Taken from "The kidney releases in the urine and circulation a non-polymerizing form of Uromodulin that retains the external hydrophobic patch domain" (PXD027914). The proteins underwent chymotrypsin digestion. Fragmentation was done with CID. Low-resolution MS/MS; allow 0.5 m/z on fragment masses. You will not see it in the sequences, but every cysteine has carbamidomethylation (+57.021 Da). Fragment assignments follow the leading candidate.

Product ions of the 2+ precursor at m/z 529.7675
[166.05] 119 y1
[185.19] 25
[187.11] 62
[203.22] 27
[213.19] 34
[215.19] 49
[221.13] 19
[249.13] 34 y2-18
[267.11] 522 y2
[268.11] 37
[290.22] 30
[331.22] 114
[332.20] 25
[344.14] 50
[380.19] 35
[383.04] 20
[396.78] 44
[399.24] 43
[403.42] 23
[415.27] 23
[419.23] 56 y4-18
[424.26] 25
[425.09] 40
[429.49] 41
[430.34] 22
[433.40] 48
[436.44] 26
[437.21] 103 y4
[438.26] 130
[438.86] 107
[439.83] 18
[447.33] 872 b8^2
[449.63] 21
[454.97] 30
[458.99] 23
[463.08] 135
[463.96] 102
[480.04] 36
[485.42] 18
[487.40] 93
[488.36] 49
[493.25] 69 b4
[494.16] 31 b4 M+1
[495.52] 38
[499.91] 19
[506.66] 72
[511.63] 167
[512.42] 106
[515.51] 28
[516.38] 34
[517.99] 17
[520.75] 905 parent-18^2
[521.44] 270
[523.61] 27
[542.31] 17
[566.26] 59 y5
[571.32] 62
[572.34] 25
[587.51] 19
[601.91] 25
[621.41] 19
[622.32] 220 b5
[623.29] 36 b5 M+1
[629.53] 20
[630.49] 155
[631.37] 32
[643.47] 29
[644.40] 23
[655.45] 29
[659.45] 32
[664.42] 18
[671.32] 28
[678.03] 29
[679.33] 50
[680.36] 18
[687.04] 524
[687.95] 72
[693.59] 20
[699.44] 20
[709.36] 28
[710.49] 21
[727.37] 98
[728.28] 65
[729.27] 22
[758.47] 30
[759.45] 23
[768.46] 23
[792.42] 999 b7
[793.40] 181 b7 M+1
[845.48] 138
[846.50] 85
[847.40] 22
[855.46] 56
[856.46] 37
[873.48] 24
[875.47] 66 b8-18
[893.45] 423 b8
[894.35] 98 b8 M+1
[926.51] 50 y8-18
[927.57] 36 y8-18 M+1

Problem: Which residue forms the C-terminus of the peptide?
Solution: Phenylalanine (F).

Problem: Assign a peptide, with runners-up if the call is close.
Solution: NHQLEGLTF
Assignment confidence: 98%